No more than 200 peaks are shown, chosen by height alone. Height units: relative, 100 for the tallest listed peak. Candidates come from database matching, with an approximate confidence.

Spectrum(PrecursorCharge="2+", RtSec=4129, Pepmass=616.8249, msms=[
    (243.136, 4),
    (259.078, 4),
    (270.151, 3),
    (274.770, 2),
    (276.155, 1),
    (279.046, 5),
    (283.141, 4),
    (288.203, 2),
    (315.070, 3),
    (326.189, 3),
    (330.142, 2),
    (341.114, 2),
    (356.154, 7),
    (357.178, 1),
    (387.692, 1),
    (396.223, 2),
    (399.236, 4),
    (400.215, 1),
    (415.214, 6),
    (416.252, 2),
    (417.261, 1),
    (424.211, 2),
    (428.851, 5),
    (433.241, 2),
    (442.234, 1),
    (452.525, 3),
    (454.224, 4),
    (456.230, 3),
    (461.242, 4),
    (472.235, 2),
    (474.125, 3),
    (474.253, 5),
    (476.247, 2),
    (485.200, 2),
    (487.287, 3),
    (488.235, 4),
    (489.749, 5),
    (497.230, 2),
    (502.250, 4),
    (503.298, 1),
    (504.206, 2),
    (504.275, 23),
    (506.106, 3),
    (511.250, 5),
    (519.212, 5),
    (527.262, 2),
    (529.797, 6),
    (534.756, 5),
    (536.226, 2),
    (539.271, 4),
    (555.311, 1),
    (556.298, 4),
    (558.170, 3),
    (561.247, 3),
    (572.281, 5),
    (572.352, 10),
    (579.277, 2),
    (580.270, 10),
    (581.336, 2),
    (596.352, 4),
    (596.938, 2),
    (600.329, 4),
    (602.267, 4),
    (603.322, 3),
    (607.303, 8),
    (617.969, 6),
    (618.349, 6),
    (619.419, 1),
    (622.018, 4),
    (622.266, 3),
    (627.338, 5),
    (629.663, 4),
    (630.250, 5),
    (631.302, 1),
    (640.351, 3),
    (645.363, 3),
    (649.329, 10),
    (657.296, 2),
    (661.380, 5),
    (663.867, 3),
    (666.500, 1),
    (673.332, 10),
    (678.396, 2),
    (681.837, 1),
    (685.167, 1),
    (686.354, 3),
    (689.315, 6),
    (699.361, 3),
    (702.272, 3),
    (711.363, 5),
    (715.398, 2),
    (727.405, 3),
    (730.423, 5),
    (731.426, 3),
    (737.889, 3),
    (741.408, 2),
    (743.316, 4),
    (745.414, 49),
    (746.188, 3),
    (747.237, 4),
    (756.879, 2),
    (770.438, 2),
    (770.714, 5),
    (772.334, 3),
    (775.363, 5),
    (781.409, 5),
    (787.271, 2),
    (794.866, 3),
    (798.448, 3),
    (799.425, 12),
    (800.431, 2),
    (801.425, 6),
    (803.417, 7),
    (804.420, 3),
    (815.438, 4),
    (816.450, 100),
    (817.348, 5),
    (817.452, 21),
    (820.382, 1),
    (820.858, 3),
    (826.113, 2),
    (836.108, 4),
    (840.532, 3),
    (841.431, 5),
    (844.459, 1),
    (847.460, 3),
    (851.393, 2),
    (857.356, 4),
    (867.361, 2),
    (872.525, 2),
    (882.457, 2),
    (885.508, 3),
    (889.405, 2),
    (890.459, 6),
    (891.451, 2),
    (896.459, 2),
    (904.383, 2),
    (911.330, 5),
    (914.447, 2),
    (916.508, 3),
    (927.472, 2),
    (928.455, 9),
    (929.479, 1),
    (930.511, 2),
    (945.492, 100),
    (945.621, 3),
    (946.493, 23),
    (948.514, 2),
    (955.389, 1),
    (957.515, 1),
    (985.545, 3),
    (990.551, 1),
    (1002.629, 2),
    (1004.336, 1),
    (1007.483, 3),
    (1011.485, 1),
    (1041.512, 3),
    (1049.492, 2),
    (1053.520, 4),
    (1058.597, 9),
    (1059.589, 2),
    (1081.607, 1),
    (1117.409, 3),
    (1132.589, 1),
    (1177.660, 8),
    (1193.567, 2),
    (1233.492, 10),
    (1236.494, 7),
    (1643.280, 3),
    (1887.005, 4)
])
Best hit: SSIEAQLSELR 0.99
Modified residues: none | Calculated monoisotopic mass: 1231.6408 Da | Error: -4.5 ppm | Intensity explained: 44% | Protein: Keratin, type I cytoskeletal 13 (KRT13, P13646) | Position in protein: 368-378 | Taxon: Homo sapiens | Neutral mass: 1231.635 Da | Peptide ends: one end was not made by the enzyme
Assigned peaks: 288.203 is y2, 504.275 is y4, 745.414 is y6, 816.450 is y7, 945.492 is y8, 1058.597 is y9, 529.797 is y9++, 488.235 is b5, 399.236 is y3-H2O, 400.215 is y3-NH3, 600.329 is y5-NH3, 727.405 is y6-H2O, 798.448 is y7-H2O, 799.425 is y7-NH3, 927.472 is y8-H2O, 928.455 is y8-NH3, 711.363 is b7-H2O, 1041.512 is b10-NH3, 800.431 is y7-NH3 M+1, 817.452 is y7 M+1, 946.493 is y8 M+1

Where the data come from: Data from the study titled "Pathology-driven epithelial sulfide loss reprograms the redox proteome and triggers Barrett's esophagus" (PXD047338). Species of origin: Homo sapiens. Cleaved with trypsin. Instrument | timsTOF Pro 2.